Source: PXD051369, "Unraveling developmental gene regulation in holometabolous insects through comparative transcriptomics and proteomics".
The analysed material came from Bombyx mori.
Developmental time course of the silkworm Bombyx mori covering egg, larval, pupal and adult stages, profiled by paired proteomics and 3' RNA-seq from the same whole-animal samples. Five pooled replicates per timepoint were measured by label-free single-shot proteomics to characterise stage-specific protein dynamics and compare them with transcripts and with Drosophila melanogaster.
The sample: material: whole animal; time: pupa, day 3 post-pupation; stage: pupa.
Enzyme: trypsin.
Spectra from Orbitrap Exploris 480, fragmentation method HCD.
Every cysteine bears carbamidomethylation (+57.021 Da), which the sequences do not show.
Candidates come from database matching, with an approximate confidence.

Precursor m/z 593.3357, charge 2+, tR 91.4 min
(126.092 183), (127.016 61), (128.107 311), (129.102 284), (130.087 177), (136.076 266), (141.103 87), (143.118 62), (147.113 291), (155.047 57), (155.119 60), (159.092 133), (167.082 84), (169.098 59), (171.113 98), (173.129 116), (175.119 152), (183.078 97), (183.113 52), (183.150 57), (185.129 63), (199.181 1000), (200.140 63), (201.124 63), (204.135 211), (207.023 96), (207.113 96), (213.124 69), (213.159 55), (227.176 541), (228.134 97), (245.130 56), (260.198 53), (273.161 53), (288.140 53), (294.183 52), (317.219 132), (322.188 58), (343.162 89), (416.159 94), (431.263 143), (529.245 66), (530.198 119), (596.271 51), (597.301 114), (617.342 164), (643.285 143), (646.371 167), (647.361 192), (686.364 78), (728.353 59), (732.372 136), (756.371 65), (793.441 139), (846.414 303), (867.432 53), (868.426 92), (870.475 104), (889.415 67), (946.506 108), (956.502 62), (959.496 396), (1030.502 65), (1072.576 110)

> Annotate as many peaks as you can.
ion	m/z
a2	199.18
b2	227.18
y8	959.50
y7	846.41
y1	147.11
y1-H2O	129.10
y2	204.14
y1-NH3	130.09
y5	617.34
y4	431.26
y6	732.37
imm. W	159.09
y3	317.22
NDWN internal	530.20
y9	1072.58
IG internal	171.11
LN internal	228.13
NDW internal	416.16
LND internal	343.16
LNDW internal	529.25
LN-CO internal	200.14
IG-CO internal	143.12

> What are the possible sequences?
ILLNDWNIGK, 99%

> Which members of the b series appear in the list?
b2.

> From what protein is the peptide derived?
Guanine nucleotide-binding protein-like 3 homolog (101736688, A0A8R2AU95), residues 406 to 415.